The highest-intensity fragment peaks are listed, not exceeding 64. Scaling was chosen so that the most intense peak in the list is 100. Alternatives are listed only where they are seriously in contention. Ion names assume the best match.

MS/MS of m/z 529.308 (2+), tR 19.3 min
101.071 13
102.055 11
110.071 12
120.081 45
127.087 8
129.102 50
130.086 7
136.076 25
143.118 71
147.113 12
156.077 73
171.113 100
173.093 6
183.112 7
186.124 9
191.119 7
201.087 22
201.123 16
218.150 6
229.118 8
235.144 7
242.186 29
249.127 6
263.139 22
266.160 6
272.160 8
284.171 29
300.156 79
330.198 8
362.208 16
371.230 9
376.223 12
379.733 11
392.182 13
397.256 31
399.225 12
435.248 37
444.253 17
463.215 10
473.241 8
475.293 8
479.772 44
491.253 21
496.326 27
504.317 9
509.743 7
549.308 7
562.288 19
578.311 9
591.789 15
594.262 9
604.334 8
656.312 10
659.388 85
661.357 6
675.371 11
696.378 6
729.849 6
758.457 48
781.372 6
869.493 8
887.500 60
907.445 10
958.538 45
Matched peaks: 156.077: y1+ +H, 284.171: y2+ +K, 397.256: y3+ +L, 496.326: y4+ +V, 659.388: y5+ +Y, 330.198: y5++, 758.457: y6+ +V, 379.733: y6++, 887.500: y7+ +E, 444.253: y7++, 958.538: y8+ +A, 479.772: y8++, 171.113: b2+ +VA, 300.156: b3+ +E, 399.225: b4+ +V, 562.288: b5+ +Y, 661.357: b6+ +V, 266.160: y2-H2O+, 869.493: y7-H2O+, 435.248: y7-H2O++, 143.118: a2+, 272.160: a3+, 371.230: a4+, 173.093: internal AE-CO, 201.087: internal AE, 201.123: internal EV-CO, 229.118: internal EV, 235.144: internal VY-CO, 242.186: internal LK, 263.139: internal VY, 362.208: internal VYV, 376.223: internal YVL, 392.182: internal EVY, 475.293: internal VYVL, 491.253: internal EVYV, 504.317: internal YVLK, 102.055: imm E, 110.071: imm H, 136.076: imm Y
Best candidate: VAEVYVLKH 0.99
Mods: none
Molecular formula: C50H80N12O13
Theoretical neutral mass: 1056.5968 Da
Intensity explained: 79%
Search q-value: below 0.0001
Taxon: Cellulophaga lytica
Neutral mass: 1056.601 Da

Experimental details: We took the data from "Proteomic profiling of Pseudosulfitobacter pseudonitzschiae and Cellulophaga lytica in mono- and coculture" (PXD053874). The study covers Cellulophaga lytica and Pseudosulfitobacter pseudonitzschiae. Recorded for this sample: material: cells from agar colonies; medium: RMAR agar (1.2% agar). Proteolysis was carried out with trypsin. The measurements used Orbitrap Exploris 480 as the mass spectrometer and HCD for fragmentation.